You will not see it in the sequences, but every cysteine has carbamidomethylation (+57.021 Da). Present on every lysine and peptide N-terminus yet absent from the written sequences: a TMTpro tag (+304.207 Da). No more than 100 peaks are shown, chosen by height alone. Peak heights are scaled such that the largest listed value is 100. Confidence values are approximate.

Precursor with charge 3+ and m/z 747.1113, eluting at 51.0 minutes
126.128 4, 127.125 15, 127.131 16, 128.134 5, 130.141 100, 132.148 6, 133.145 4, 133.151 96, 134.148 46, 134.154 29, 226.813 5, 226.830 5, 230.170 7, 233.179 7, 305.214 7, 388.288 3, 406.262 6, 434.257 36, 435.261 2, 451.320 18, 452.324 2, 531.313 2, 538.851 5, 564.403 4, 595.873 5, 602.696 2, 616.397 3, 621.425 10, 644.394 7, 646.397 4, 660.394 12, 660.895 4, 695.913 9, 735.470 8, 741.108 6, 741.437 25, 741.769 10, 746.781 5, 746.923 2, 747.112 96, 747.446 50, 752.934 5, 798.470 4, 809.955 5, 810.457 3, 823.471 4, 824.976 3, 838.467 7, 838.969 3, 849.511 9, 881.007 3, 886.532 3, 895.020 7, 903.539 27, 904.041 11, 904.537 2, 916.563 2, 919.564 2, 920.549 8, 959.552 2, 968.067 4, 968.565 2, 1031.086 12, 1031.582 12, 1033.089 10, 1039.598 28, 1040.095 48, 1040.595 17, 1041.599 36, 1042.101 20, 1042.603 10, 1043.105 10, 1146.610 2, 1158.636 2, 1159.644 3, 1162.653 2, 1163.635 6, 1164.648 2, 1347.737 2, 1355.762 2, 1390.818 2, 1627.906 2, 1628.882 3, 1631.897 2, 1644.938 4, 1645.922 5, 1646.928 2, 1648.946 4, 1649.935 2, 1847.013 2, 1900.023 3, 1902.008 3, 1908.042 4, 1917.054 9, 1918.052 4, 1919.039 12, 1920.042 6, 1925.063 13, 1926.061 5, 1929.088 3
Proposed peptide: EPIKNEANNGLK (99%)
Elemental formula: C80[13C]21H170N20[15N]6O29
Calculated monoisotopic mass: 2238.3154 Da
Error: -1.5 ppm
Explained intensity: 67%
Stretches of unproven order: none
Peak identities: 451.320 y1, 564.403 y2, 621.425 y3, 735.470 y4, 849.511 y5, 920.549 y6, 1163.635 y8, 798.470 y9(2+), 903.539 y11(2+), 602.696 y11(3+), 434.257 b1, 531.313 b2, 644.394 b3, 538.851 b4(2+), 595.873 b5(2+), 660.394 b6(2+), 1390.818 b7, 695.913 b7(2+), 752.934 b8(2+), 809.955 b9(2+), 838.467 b10(2+), 1146.610 y8-17, 406.262 a1, 616.397 a3, 741.108 prec-18(3+), 741.437 prec-17(3+), 747.112 prec(3+), 886.532 internal PIKNE, 305.214 intact tag, 126.128 reporter ion, 127.125 reporter ion, 127.131 reporter ion, 128.134 reporter ion, 130.141 reporter ion, 132.148 reporter ion, 133.145 reporter ion, 133.151 reporter ion, 134.148 reporter ion, 134.154 reporter ion, 435.261 b1 iso1, 452.324 y1 iso1, 660.895 b6(2+) iso1, 741.769 prec-17(3+) iso1, 747.446 prec(3+) iso1, 810.457 b9(2+) iso1, 838.969 b10(2+) iso1, 904.041 y11(2+) iso1, 904.537 y11(2+) iso2, 1164.648 y8 iso1

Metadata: Peptides were generated by digestion with trypsin. The measurements were made on Orbitrap Fusion Lumos.